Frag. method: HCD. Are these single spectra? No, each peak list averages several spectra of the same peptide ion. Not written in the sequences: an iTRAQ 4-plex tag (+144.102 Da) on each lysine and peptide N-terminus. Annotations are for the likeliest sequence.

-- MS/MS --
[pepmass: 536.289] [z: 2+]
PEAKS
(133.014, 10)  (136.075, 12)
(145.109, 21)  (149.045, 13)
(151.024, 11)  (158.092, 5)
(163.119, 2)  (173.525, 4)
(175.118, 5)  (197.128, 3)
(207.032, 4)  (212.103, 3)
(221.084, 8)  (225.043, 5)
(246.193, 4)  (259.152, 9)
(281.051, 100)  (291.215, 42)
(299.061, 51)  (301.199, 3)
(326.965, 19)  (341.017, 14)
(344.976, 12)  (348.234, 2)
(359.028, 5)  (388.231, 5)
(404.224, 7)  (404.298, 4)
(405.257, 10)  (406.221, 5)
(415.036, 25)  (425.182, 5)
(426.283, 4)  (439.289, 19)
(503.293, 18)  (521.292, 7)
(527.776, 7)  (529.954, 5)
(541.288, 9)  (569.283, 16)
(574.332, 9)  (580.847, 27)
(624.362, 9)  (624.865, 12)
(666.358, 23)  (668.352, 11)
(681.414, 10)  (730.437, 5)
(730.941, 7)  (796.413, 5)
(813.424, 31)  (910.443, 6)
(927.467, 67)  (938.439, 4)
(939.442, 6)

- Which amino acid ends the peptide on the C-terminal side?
  The residue is arginine (R).

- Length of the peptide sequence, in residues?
  7 residues in total.

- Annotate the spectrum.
  175.118: y1, 404.224: y3, 503.293: y4, 666.358: y5, 813.424: y6, 259.152: b1, 406.221: b2, 569.283: b3, 668.352: b4, 796.413: b5, 158.092: y1-17, 541.288: a3, 527.776: parent-17^2, 136.075: Imm-Y, 145.109: whole tag

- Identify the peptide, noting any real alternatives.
  NFYVQTR - 0.99

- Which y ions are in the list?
  y1, y3, y4, y5 and y6.

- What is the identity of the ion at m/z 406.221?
  The identity of the m/z 406.221 peak is b2: the first 2 residues (NF), charge 1+.